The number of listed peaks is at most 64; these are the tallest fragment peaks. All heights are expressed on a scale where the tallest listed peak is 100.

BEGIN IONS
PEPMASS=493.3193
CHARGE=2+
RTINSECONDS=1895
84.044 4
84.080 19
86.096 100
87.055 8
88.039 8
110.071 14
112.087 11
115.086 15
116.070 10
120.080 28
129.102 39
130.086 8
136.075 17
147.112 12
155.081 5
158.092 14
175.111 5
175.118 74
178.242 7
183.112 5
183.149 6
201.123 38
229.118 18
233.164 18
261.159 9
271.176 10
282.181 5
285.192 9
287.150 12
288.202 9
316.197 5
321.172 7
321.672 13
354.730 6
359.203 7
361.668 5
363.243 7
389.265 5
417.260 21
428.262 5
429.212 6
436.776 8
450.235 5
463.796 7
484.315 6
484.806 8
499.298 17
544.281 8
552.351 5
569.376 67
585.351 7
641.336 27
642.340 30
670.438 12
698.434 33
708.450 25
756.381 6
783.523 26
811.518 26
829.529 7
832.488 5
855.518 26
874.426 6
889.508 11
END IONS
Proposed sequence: IFRPALLR 99%
Share of listed intensity explained: 58% | Cleavages seen: 6 of 7 | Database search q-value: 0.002 | Observed mass: 984.624 Da | Order taken from the database: P4-A5
Peaks accounted for:
immonium L/I: 86.096
y(1): 175.118
y(5): 569.376
b(6): 698.434
immonium F: 120.080
y(7)-NH3: 855.518
b(7): 811.518
a(7): 783.523
y(6)-NH3: 708.450
b(3): 417.260
a(2): 233.164
y(1)-NH3: 158.092
a(6): 670.438
immonium R-NH3: 112.087
y(2)-NH3: 271.176
y(2): 288.202
b(2): 261.159
y(5)(2+): 285.192
y(7)(2+): 436.776
prec-NH3(2+): 484.806
y(6)(2+): 363.243
b(5): 585.351
y(6)-NH3(2+): 354.730
prec-H2O(2+): 484.315
y(7)-NH3(2+): 428.262
y(5)-NH3: 552.351
int. PAL: 282.181
a(3): 389.265

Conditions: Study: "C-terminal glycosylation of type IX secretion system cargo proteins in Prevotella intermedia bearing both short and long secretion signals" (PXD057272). The sample was taken from Prevotella intermedia ATCC 25611 = DSM 20706. Recorded for this sample: strain: ATCC 25611; medium: brain-heart infusion and tryptic soy broth with hemin, vitamin K and cysteine; time: 24 h growth. Digest: trypsin. Instrument | Orbitrap Fusion Lumos.